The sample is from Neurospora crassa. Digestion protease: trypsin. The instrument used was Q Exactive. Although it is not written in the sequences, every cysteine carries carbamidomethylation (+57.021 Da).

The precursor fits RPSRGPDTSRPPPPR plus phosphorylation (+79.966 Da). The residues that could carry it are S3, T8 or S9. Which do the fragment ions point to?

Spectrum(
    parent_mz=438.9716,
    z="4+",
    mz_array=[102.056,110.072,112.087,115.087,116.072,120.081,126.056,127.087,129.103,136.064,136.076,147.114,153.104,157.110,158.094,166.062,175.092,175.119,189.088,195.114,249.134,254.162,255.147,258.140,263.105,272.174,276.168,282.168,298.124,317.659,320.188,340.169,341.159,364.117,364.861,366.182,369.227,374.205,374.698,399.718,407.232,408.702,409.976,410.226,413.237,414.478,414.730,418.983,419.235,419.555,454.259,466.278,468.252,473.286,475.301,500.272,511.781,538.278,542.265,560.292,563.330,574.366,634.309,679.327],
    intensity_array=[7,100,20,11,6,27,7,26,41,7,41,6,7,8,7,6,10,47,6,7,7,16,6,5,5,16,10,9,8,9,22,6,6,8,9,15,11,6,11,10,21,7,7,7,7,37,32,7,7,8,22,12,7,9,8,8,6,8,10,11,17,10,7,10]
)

The peptide is RPS(+79.97)RGPDTSRPPPPR, with the modification on S3. For y8^2 at 454.259, y9^2 at 511.781 and y10^2 at 560.292, S3 gives a match and placement on T8 gives none. Supporting ion data: y8^2 at 454.259, y9^2 at 511.781 and y10^2 at 560.292. Fit: S3, not S9.

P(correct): 99%
Peak annotations: R-NH3 immonium 112.087, y1-H2O 157.110, y1-NH3 158.094, y1 175.119, b2 254.162, y2-NH3 255.147, y2 272.174, y5^2 282.168, y3 369.227, b7-H3PO4^2 374.698, p-H3PO4^4 414.478, p-H3PO4^4+i 414.730, y8^2 454.259, y4 466.278, y9^2 511.781, y10^2 560.292, y5 563.330